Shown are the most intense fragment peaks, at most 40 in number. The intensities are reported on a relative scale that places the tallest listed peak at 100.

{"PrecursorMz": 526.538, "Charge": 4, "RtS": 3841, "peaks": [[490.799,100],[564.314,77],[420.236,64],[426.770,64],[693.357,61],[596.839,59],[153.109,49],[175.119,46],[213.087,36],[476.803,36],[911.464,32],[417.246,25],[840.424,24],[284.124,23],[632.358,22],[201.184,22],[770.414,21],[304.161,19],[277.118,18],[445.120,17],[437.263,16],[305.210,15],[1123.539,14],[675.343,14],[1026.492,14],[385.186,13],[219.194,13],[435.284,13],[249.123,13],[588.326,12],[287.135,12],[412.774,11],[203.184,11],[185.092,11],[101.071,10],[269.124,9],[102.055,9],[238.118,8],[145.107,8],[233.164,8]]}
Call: [iTRAQ8plex]-DK[iTRAQ8plex]QPDAFEFLER
Estimated confidence: firm, 99%
Theoretical neutral mass: 2102.1258 Da; Share of listed intensity explained: 78%; Bond coverage: 11 of 11; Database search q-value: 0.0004; Source protein: CCAAT/enhancer-binding protein zeta (Cebpz, D3ZNU1); Position in protein: 155-166; Measured neutral mass: 2102.123 Da
Peak identities: 101.071 (Imm-Q), 102.055 (Imm-E), 175.119 (y1), 185.092 (internal PD-CO), 213.087 (internal PD), 249.123 (internal FE-CO), 277.118 (internal FE), 284.124 (internal PDA), 287.135 (y2-NH3), 304.161 (y2), 305.210 (cleaved tag), 417.246 (y3), 420.236 (b1), 426.770 (b2++), 490.799 (b3++), 564.314 (y4), 588.326 (b5-NH3++), 596.839 (b5++), 632.358 (b6++), 675.343 (y5-H2O), 693.357 (y5), 770.414 (b8++), 840.424 (y6), 911.464 (y7), 1026.492 (y8), 1123.539 (y9)

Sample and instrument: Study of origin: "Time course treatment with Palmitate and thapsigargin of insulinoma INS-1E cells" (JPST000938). Sample species: Rattus rattus. The sample: material: INS-1E insulinoma cells; strain: INS-1E. The digesting enzyme was trypsin. Measured on LTQ Orbitrap Velos (HCD).